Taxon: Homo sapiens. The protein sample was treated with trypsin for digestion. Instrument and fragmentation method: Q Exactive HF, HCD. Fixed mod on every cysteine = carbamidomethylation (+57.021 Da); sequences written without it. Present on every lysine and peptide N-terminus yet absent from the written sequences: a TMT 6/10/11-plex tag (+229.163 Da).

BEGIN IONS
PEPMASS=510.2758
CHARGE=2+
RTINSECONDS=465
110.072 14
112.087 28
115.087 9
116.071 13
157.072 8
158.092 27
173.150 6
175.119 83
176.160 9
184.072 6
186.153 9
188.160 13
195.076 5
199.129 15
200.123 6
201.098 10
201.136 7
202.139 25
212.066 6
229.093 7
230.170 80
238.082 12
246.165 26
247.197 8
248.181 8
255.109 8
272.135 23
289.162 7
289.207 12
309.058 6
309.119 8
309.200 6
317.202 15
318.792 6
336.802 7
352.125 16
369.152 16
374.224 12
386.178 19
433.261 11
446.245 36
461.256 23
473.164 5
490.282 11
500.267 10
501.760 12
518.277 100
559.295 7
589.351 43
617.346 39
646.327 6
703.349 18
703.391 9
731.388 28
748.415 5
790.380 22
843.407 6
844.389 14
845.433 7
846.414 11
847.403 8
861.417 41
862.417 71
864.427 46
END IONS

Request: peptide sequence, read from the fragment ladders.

The precursor appears at m/z 510.2758 with charge 2+; its neutral mass is 1018.537 Da.

The y series goes from the C-terminus, and its starting value is water plus a proton (19.018):
y1 175.119: +156.101 = R
y2 289.162: +114.043 = N
y 559.295: +270.133 = a gap that may be N + R (this step gives no order)
y 646.327: +87.032 = S
y 703.349: +57.022 = G
Last y ion to whole peptide (MH+): 316.20 = S with the terminal +229.16

Beginning at a proton (1.007), read the b ions from the N-terminus:
b1 317.202: +316.195 = S with the terminal +229.16
b2 374.224: +57.022 = G
b3 461.256: +87.032 = S
b4 518.277: +57.021 = G
b5 617.346: +99.069 = V
b6 731.388: +114.042 = N
b7 845.433: +114.045 = N
From: last b ion; to: whole peptide (MH+ - H2O); difference: 156.10 = R

The matched sequence, SGSGVNNR, has a theoretical mass of 1018.536 Da.

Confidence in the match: confident, 99%
Ion assignments: b4 (518.277), y1 (175.119), tag ion (230.170), a5 (589.351), b5 (617.346), Imm-R-NH3 (112.087), b6 (731.388), y1-NH3 (158.092), y2-NH3 (272.135), b3 (461.256), y3-NH3 (386.178), y7 (703.349), b1 (317.202), a1 (289.207), parent-NH3^2 (501.760), b2 (374.224), a3 (433.261), a4 (490.282), b4-H2O (500.267), a6 (703.391), y5 (559.295), y2 (289.162), b7 (845.433), y6 (646.327)